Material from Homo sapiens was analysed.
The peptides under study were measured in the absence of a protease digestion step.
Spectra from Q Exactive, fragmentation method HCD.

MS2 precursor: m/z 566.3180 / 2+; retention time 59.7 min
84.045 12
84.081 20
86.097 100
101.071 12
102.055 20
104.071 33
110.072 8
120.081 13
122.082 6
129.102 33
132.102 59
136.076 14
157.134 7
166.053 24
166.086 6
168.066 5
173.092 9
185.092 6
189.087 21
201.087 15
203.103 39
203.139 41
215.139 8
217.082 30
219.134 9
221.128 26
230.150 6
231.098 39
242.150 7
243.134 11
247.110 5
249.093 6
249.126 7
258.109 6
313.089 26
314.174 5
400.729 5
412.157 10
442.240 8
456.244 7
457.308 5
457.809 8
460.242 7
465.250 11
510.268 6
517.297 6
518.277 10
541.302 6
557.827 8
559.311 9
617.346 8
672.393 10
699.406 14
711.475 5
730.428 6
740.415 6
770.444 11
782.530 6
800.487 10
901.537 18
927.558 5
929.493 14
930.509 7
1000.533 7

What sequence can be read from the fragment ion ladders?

The neutral mass calculated from the precursor m/z 566.3180 and charge 2+ is 1130.621 Da.

From the C-terminus, the y series, with water plus one proton (19.018) as its origin:
y1 132.102: +113.084 = L/I
y2 203.139: +71.037 = A
y? 800.487: +597.348 = an unread stretch
y? 901.537: +101.050 = T
Remaining mass between the last y ion and MH+: 230.09 = possibly E + T, or M + V

For the b series, read from the N-terminus and start from a proton (1.007):
b2 231.098: +230.091 = possibly E + T, or M + V
b4 460.242: +229.144 = possibly K + T
b5 559.311: +99.069 = V
b6 672.393: +113.082 = L/I
b8 929.493: +257.100 = possibly A + W, or E + Q
b9 1000.533: +71.040 = A
Gap between the last b ion and the whole peptide (MH+, less water): 113.09 = L/I

b 460.242 plus y 800.487 differs from the neutral mass plus two protons by 128.09 = K

The steps fix [gap 230.091]TKVL[gap 257.100]AL, where a mass stands for residues that they leave open. Read L as L or I.

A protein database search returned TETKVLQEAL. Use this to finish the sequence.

Gap 230.091 -> TE (230.090)
Gap 257.100 -> QE (257.101)
The whole peptide comes to 1130.618 Da, against 1130.621 measured.

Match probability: 0.99
Marked peaks:
m/z 132.10: y(1)
m/z 203.14: y(2)
m/z 800.49: y(7)
m/z 901.54: y(8)
m/z 231.10: b(2)
m/z 460.24: b(4)
m/z 559.31: b(5)
m/z 672.39: b(6)
m/z 400.73: b(7)²⁺
m/z 929.49: b(8)
m/z 465.25: b(8)²⁺
m/z 1000.53: b(9)
m/z 314.17: y(3)-H2O
m/z 541.30: b(5)-H2O
m/z 456.24: b(8)-H2O²⁺
m/z 203.10: a(2)
m/z 173.09: int. EA-CO
m/z 201.09: int. EA
m/z 230.15: int. TK
m/z 242.15: int. LQ
m/z 258.11: int. QE
m/z 84.05: E-H2O immonium
m/z 84.08: K-NH3 immonium
m/z 86.10: L/I immonium
m/z 101.07: Q immonium
m/z 102.06: E immonium